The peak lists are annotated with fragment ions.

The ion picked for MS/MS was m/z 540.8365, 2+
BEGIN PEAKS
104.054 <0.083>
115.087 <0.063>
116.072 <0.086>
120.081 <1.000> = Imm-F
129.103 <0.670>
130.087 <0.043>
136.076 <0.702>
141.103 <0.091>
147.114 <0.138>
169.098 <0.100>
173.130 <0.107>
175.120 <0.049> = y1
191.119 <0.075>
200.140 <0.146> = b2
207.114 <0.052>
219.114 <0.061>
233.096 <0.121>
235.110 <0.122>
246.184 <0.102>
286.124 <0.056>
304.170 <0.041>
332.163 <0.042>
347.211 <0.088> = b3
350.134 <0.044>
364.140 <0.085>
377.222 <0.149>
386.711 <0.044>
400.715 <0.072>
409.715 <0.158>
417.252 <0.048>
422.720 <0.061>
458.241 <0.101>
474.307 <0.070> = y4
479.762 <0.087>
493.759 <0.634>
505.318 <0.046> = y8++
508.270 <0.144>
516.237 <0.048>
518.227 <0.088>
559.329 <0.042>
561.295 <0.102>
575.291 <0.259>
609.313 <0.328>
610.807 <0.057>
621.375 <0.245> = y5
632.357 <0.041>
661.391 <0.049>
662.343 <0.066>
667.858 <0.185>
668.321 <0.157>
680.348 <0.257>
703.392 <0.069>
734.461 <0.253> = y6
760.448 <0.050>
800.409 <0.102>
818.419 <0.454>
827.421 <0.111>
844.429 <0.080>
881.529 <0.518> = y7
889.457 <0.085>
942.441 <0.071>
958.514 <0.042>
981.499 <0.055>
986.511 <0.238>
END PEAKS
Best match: AKFLFVLSR
Confidence in the match: 0.99
Modified residues: none
Theoretical neutral mass: 1079.6492 Da
Bond coverage: 6 of 8
Measured neutral mass: 1079.658 Da
Stretches of unproven order: V6-S8
Probable co-eluting peptide: AKRFEADPAYADFATMMVK [z=4] - y1 at 147.11, y2 at 246.18, y3 at 377.22, y5 at 609.31, b5 at 632.36, y6 at 680.35, b6 at 703.39, b7 at 818.42, y7 at 827.42, b9 at 986.51

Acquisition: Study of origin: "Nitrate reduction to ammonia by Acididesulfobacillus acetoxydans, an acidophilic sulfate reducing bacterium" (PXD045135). The biological source of the sample is Acididesulfobacillus acetoxydans. Cleavage enzyme: trypsin. Measured on Orbitrap Exploris 480 (HCD).